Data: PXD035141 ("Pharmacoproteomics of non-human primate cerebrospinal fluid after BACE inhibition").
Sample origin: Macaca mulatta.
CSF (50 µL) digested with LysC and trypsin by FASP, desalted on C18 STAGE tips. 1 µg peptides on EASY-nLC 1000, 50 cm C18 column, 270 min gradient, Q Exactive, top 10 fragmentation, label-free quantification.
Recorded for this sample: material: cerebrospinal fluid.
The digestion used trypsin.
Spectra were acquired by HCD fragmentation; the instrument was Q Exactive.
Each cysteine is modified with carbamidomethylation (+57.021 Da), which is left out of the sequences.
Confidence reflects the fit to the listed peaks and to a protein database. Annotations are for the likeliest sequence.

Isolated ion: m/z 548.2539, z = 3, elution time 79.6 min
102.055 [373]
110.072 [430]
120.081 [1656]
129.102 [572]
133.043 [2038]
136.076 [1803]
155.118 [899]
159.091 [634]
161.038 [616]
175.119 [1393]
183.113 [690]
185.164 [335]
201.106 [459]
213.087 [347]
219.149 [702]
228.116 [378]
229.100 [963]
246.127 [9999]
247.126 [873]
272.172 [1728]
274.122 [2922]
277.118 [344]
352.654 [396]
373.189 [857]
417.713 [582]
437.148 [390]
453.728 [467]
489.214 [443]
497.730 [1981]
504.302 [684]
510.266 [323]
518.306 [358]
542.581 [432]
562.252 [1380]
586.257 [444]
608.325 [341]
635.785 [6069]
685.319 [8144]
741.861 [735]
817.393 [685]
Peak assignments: 175.119 y1 +R | 608.325 y4 +NYR | 417.713 y6++ +PE | 497.730 y7++ +C | 562.252 y8++ +E | 635.785 y9++ +F | 685.319 y10++ +V | 741.861 y11++ +L | 274.122 b2 +CL | 373.189 b3 +V | 817.393 y6-NH3 | 489.214 y7-NH3++ | 133.043 a1 | 246.127 a2 | 542.581 p-NH3+++ | 277.118 int. FE | 437.148 int. FEC | 102.055 imm(E) | 120.081 imm(F) | 136.076 imm(Y)
Candidates:
  CLVFECPENYRR (99%)
Modifications: only the fixed ones | Precursor error: +0.4 ppm | Matched intensity: 78% | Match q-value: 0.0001 | Protein: Fibulin-1 (FBLN1, F6PLV7) | Taxon: Macaca mulatta | Stretches of unproven order: P7-E8, N9-R11